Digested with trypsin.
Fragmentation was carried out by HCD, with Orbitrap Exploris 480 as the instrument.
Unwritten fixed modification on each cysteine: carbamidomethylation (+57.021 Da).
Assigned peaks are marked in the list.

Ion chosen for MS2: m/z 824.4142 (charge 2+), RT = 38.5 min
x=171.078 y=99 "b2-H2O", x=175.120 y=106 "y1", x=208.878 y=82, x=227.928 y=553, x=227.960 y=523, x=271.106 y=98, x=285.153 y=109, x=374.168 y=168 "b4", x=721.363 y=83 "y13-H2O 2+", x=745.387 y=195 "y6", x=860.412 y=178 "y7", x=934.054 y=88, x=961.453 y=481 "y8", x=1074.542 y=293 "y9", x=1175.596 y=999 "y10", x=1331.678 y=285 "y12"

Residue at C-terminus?
R, that is, arginine.

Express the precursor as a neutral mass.
That works out to 1646.814 Da: (m/z − 1.00728) × 2.

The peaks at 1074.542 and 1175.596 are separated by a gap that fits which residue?
With a residue mass of 101.048, threonine (T) matches the gap of 101.054.

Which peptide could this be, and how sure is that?
#1 STQGVTLTDLQEAER - 99%

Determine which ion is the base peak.
Assignment for m/z 1175.596: y10, i.e. the last 10 residues (TLTDLQEAER), charge 1+.

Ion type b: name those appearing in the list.
b4.

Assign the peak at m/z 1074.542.
At m/z 1074.542 the ion is y9, which denotes the last 9 residues (LTDLQEAER), charge 1+.